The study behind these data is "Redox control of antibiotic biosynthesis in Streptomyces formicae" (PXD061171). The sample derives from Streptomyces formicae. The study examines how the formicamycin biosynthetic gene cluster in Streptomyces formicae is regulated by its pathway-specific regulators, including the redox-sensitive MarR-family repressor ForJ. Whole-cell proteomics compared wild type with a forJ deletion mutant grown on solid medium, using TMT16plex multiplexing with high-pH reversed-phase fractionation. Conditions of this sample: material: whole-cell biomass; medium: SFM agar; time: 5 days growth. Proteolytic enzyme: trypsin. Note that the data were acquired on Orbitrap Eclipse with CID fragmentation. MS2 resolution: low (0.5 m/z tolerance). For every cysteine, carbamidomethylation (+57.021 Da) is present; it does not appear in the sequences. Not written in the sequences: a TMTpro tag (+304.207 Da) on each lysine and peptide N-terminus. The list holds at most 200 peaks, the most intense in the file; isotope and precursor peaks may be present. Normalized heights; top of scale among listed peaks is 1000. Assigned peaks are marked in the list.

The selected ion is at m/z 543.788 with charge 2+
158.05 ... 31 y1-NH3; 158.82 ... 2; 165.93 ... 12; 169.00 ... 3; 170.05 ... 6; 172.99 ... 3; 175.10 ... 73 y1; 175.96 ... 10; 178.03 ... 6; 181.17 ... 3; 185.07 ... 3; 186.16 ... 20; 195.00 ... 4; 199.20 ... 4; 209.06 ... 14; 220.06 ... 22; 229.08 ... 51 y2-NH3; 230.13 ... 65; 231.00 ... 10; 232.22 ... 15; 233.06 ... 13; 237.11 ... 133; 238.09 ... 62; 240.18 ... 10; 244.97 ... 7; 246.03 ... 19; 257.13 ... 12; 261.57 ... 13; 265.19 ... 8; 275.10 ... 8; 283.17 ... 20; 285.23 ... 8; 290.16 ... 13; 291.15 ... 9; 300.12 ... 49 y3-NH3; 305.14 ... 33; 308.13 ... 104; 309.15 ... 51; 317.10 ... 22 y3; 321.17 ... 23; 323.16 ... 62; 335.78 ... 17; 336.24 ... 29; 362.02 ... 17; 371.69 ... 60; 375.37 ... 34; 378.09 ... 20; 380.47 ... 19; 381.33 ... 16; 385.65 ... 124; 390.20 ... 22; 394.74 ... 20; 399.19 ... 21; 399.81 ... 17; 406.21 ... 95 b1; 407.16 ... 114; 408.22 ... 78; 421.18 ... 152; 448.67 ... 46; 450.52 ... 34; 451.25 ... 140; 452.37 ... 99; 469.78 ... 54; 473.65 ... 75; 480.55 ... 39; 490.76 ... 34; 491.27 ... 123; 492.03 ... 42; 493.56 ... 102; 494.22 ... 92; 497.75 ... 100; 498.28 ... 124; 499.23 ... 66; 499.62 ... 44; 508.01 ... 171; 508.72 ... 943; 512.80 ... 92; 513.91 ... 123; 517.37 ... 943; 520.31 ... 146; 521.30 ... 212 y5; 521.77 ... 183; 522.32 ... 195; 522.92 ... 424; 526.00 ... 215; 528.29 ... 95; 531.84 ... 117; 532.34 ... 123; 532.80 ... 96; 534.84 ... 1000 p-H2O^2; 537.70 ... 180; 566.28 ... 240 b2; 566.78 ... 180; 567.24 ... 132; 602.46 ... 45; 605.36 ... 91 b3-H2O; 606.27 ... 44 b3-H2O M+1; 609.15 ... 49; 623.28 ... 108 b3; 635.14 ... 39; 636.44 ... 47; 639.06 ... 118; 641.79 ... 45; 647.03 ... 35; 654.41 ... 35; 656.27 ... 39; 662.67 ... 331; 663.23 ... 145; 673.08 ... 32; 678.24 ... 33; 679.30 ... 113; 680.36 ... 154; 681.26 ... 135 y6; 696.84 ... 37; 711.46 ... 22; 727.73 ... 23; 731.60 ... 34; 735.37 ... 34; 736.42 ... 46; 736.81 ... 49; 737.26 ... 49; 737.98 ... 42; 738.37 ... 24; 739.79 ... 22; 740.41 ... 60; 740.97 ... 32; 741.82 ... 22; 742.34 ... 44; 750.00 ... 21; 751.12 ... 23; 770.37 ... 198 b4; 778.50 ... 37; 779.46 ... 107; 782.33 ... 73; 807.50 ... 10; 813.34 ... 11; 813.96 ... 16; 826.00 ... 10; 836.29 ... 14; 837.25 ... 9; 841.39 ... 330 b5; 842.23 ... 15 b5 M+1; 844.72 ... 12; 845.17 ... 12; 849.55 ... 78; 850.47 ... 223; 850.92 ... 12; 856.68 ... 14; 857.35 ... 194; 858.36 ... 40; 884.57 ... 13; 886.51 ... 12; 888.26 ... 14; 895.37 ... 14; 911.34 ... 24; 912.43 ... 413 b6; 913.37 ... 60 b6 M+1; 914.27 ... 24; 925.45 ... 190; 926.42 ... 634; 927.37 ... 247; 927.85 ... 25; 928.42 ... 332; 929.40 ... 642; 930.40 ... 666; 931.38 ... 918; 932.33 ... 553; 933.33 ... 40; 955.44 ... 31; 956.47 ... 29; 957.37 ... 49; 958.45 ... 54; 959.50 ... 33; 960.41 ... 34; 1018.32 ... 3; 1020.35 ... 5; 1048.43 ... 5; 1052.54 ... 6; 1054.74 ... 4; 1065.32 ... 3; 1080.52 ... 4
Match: TCGFAAR [90%]
Modifications: only the fixed ones; Theoretical neutral mass: 1085.5613 Da; Cleavages seen: 6 of 6; Order not shown by the fragments: none